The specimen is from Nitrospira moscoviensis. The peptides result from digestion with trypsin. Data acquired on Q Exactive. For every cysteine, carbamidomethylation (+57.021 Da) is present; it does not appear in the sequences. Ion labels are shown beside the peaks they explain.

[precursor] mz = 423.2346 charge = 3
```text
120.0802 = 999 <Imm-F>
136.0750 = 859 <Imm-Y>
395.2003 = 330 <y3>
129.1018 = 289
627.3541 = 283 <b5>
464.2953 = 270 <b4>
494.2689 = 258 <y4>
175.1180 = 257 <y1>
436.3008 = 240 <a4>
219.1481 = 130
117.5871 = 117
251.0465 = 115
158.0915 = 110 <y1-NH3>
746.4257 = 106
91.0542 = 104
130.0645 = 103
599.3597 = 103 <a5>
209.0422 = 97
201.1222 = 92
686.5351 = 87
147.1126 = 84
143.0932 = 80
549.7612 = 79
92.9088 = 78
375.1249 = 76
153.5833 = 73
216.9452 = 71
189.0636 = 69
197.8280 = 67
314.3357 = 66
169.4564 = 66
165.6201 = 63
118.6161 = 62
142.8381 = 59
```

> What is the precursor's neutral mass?
The calculation (m/z − 1.00728) × 3 returns 1266.682 Da.

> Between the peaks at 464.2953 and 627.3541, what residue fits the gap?
A residue mass of 163.0633, that of tyrosine (Y), matches the observed gap of 163.0588.

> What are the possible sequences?
RPPLYFVGYR - secure, 99%

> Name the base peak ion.
m/z 120.0802 = Imm-F; the immonium ion of phenylalanine.

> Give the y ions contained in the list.
y1, y3 and y4.